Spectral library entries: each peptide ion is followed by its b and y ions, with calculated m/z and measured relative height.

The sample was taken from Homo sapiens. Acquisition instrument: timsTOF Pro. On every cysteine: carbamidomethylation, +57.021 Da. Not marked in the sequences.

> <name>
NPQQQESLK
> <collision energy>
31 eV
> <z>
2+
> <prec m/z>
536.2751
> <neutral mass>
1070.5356
       mz        RA       Ion
-----------------------------
 347.2289       100        y3
 476.2715        84        y4
 732.3887        84        y6
 957.5000        69        y8
 725.3213        60        b6
 860.4472        34        y7
 604.3301        25        y5
//

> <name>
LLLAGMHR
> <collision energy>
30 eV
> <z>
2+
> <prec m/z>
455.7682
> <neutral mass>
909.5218
       mz        RA       Ion
-----------------------------
 500.2398       100        y4
 736.4174        73        b7
 797.4451        71        y7
 443.2184        70        y3
 571.2769        67        y5
 684.3610        61        y6
//

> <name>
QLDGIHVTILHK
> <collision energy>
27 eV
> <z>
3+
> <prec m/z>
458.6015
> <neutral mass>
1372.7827
       mz        RA       Ion
-----------------------------
 710.4559       100        y6
 284.1717        55        y2
 424.2611        46     y7 2+
 847.5148        36        y7
 509.3138        35     y9 2+
 397.2558        34        y3
 510.3398        28        y4
 611.3875        22        y5
//

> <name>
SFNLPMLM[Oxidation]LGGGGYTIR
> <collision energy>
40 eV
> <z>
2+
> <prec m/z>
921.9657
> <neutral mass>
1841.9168
       mz        RA       Ion
-----------------------------
 780.3999       100        y8
 462.2347        74        b4
 349.1506        67        b3
 666.3569        64        y6
 559.2875        62        b5
 893.4839        56        y9
1063.5315        49        b9
 723.3784        36        y7
1153.6034        15       y11
 690.3279         9        b6
//

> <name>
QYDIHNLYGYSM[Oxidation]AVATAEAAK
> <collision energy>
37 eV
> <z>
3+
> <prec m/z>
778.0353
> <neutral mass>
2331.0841
       mz        RA       Ion
-----------------------------
 760.4199       100        y8
 489.7499        75    y10 2+
 386.1747        73     b6 2+
 634.2908        65    b10 2+
 407.1561        58        b3
 884.4261        56        b7
 489.2668        54        y5
1285.6093        43       y13
 661.3516        35        y7
 831.4570        34        y9
 781.3820        31    y15 2+
 590.3144        29        y6
 978.4924        27       y10
1047.4894        23        b8
 657.2991        20        b5
1104.5109        18        b9
1065.5245        14       y11
 771.3420        13        b6
//

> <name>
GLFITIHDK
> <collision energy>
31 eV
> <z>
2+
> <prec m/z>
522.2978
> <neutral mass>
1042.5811
       mz        RA       Ion
-----------------------------
 873.4829       100        y7
 613.3304        75        y5
 399.1987        69        y3
 512.2827        65        y4
 726.4145        55        y6
 318.1812        53        b3
 262.1397        41        y2
//